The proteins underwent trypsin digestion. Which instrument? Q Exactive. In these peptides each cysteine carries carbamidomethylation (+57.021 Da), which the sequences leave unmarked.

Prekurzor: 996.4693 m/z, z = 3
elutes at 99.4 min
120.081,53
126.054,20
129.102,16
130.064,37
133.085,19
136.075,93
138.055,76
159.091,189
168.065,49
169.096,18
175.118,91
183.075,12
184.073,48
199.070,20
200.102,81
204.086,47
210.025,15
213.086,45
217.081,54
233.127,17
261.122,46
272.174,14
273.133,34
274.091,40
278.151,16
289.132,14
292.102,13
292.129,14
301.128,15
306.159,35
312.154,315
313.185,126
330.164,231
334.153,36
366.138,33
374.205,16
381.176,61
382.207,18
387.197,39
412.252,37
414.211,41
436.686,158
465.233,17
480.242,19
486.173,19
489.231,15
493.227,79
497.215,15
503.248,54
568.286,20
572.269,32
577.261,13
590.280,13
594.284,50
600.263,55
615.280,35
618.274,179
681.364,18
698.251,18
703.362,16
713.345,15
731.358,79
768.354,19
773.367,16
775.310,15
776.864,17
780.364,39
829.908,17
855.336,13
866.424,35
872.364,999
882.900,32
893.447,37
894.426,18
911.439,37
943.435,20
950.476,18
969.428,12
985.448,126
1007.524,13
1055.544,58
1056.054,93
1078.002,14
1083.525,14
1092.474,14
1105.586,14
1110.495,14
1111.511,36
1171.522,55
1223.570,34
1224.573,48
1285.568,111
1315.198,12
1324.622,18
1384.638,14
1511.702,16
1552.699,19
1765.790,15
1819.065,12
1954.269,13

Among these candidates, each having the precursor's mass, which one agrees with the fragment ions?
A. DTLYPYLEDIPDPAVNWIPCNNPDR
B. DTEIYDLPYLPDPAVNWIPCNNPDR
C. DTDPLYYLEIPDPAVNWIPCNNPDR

Choice A (DTLYPYLEDIPDPAVNWIPCNNPDR). In terms of matched b and y ions, the counts are 19 for A, 16 for B and 16 for C.

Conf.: 99%
Interpreted peaks: {"Imm-Y": 136.075, "Imm-W": 159.091, "int. PA": 169.096, "y1": 175.118, "b2-H2O": 199.070, "int. PD": 213.086, "b2": 217.081, "int. YP-CO": 233.127, "int. YP": 261.122, "int. NW-CO": 273.133, "int. NW": 301.128, "b3-H2O": 312.154, "b3": 330.164, "int. LYP": 374.205, "int. PDPA": 381.176, "int. PAVN": 382.207, "y3": 387.197, "int. NWI": 414.211, "y7^2+": 436.686, "a4": 465.233, "int. PDPAV": 480.242, "int. PCNN": 486.173, "b4": 493.227, "int. PYLE": 503.248, "int. PAVNW": 568.286, "b5-H2O": 572.269, "y9-H2O^2+": 577.261, "b5": 590.280, "int. PDPAVN": 594.284, "y5": 615.280, "int. PYLED": 618.274, "int. PAVNWI": 681.364, "int. PCNNPD": 698.251, "int. PYLEDI": 731.358, "y13-NH3^2+": 768.354, "y6": 775.310, "y13^2+": 776.864, "y7-NH3": 855.336, "b7": 866.424, "y7": 872.364, "y15^2+": 882.900, "y8": 985.448, "b9-H2O": 1092.474, "b9": 1110.495, "y9": 1171.522, "b10": 1223.570, "b10 M+1": 1224.573, "y10": 1285.568, "y11": 1384.638}